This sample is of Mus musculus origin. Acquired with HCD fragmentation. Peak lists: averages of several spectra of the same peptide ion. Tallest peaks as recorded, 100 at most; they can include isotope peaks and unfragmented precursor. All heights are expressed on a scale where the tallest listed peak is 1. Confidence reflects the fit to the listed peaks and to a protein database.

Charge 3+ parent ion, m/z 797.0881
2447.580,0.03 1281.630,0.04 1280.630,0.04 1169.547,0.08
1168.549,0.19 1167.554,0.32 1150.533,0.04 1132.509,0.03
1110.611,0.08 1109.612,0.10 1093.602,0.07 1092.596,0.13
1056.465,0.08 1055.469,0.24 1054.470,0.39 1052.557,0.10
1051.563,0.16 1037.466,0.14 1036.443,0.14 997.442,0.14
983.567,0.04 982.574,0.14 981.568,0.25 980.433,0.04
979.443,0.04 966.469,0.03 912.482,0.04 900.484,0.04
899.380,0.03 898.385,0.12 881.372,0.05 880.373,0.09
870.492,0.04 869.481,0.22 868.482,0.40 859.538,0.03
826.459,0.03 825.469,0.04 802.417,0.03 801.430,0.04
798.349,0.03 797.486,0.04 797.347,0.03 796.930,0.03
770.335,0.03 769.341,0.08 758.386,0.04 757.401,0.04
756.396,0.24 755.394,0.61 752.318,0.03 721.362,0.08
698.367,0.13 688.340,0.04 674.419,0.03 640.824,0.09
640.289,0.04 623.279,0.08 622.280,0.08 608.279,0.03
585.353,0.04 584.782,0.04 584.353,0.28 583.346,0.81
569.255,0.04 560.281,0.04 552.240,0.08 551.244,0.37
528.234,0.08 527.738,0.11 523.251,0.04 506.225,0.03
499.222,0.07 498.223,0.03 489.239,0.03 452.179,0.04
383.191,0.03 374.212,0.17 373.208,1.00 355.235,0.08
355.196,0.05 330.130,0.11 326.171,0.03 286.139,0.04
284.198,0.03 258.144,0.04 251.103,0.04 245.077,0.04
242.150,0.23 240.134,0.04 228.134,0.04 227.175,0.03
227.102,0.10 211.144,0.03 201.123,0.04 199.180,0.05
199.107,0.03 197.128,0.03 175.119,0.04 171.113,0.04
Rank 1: EPENVAEEVGLLQLLGDPLPEK
Confidence: near certain
Modified residues: none | Molecular formula: C106H173N25O37 | Bonds covered: 15 of 21 | Order not shown by the fragments: E1-P2, E3-V5, P18-L19, P20-K22
Interpreted peaks: 373.208: y3 +PEK | 583.346: y5 +PL | 698.367: y6 +D | 755.394: y7 +G | 868.482: y8 +L | 981.568: y9 +L | 1109.612: y10 +Q | 227.102: b2 +EP | 569.255: b5 +ENV | 640.289: b6 +A | 769.341: b7 +E | 898.385: b8 +E | 997.442: b9 +V | 1054.470: b10 +G | 1167.554: b11 +L | 1280.630: b12 +L | 258.144: y2-H2O | 355.196: y3-H2O | 1092.596: y10-NH3 | 452.179: b4-H2O | 551.244: b5-H2O | 552.240: b5-NH3 | 622.280: b6-H2O | 752.318: b7-NH3 | 880.373: b8-H2O | 979.443: b9-H2O | 980.433: b9-NH3 | 1036.443: b10-H2O | 1037.466: b10-NH3 | 1150.533: b11-NH3 | 199.107: a2 | 171.113: int(VA) | 199.180: int(LL-CO) | 211.144: int(PL) | 227.175: int(LL) | 242.150: int(LQ) | 284.198: int(GLL) | 286.139: int(EVG) | 326.171: int(DPL) | 330.130: int(AEE) | 355.235: int(LLQ) | 383.191: int(LGDP) | 374.212: y3 isotope | 584.353: y5 isotope | 585.353: y5 2nd isotope | 756.396: y7 isotope | 757.401: y7 2nd isotope | 770.335: b7 isotope | 869.481: y8 isotope | 870.492: y8 2nd isotope | 881.372: b8-H2O isotope | 899.380: b8 isotope | 982.574: y9 isotope | 983.567: y9 2nd isotope | 1055.469: b10 isotope | 1056.465: b10 2nd isotope | 1093.602: y10-NH3 isotope | 1110.611: y10 isotope | 1168.549: b11 isotope | 1169.547: b11 2nd isotope | 1281.630: b12 isotope